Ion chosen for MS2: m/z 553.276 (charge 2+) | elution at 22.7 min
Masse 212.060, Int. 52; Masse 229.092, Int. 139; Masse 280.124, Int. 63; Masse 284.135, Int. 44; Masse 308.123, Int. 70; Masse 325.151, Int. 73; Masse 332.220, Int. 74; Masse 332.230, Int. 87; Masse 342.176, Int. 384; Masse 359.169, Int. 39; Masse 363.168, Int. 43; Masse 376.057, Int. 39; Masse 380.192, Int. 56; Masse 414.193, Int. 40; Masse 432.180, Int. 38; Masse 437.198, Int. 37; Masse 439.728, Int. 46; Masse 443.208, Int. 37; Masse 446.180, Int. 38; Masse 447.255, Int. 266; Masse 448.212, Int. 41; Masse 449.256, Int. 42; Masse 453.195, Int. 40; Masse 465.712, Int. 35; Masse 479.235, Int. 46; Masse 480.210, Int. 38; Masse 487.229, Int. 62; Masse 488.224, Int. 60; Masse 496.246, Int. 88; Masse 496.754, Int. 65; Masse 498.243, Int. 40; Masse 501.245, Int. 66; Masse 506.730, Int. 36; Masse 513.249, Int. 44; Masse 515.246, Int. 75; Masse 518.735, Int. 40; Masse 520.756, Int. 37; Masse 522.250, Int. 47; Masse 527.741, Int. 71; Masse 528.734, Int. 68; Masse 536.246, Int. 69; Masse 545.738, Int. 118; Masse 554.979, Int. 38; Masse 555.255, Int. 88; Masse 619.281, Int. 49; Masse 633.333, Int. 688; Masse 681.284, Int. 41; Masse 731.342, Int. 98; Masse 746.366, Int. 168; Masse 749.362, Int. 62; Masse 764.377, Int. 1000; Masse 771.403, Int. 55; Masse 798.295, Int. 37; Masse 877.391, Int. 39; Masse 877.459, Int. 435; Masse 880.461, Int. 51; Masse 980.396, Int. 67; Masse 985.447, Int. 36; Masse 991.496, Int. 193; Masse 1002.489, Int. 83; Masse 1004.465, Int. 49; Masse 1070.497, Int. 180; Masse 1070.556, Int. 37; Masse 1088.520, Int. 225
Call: NNLMWDGKK, 0.99
Mods: none
Elemental formula: C48H76N14O14S
Backbone bonds with an ion: 6 of 8
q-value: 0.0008
From protein: Small ribosomal subunit protein uS7 (rpsG, A5FMY4)
Residues: 27-35
Measured neutral mass: 1104.537 Da
Termini: one end was not made by the enzyme
Residues the ladder does not order: G7-K9
Interpreted peaks:
b(2)+ 229.092
b(3)-NH3+ 325.151
y(3)+ 332.230
b(3)+ 342.176
y(4)+ 447.255
internal WDGK 487.229
y(8)++ 496.246
y(5)+ 633.333
y(6)-H2O+ 746.366
y(6)+ 764.377
y(7)+ 877.459
y(8)+ 991.496

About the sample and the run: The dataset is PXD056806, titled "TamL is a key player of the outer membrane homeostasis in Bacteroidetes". Sample source (organism): Flavobacterium johnsoniae. The sample: medium: CYE medium. The proteins underwent trypsin digestion. Data were collected on timsTOF Pro.